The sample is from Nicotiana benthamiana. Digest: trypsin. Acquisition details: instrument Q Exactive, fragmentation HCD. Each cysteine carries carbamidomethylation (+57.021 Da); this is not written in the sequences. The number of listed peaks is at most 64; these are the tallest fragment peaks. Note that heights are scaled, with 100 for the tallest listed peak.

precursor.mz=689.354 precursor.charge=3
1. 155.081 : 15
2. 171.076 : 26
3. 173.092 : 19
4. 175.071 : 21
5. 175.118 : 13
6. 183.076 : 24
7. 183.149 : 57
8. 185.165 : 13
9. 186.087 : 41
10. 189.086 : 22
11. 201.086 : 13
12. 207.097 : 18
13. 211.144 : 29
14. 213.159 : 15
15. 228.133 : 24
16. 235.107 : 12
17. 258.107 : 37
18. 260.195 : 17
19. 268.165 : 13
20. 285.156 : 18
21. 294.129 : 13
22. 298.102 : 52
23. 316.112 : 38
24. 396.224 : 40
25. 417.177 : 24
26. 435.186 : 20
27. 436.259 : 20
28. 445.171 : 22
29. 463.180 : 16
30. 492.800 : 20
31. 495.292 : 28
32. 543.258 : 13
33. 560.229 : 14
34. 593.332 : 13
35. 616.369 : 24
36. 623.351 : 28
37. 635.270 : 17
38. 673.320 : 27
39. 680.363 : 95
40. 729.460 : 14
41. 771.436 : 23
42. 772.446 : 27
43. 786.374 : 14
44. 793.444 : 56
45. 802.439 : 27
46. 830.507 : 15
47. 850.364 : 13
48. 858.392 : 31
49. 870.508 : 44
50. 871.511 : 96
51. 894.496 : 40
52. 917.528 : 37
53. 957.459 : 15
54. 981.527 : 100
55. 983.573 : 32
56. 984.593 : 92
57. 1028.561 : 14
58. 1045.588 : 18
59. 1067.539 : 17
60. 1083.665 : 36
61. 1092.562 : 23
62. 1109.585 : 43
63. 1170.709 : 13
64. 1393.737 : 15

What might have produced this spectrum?
EADFPIGQVQSTLSM(ox)SVIK
Match confidence: 99%
Close rivals: none in contention

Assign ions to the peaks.
y2+ +IK at 260.195, y5+ +M(ox)SV at 593.332, y6+ +S at 680.363, y7+ +L at 793.444, y8+ +T at 894.496, y9+ +S at 981.527, y10+ +Q at 1109.585, y13+ +GQV at 1393.737, y15++ +PI at 802.439, b2+ +EA at 201.086, b3+ +D at 316.112, b4+ +F at 463.180, b5+ +P at 560.229, b6+ +I at 673.320, b8+ +GQ at 858.392, b9+ +V at 957.459, y6-CH4SO+ at 616.369, y9-CH4SO+ at 917.528, y10-CH4SO+ at 1045.588, y10-NH3+ at 1092.562, b2-H2O+ at 183.076, b3-H2O+ at 298.102, b4-H2O+ at 445.171, a2+ at 173.092, a4+ at 435.186, internal-PIG at 268.165, internal-GQV at 285.156, internal-PIGQ at 396.224, internal-PIGQV at 495.292, internal-PIGQVQ at 623.351

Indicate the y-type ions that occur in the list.
y2, y5, y6, y7, y8, y9, y10, y13 and y15.

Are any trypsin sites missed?
Missed sites: 0.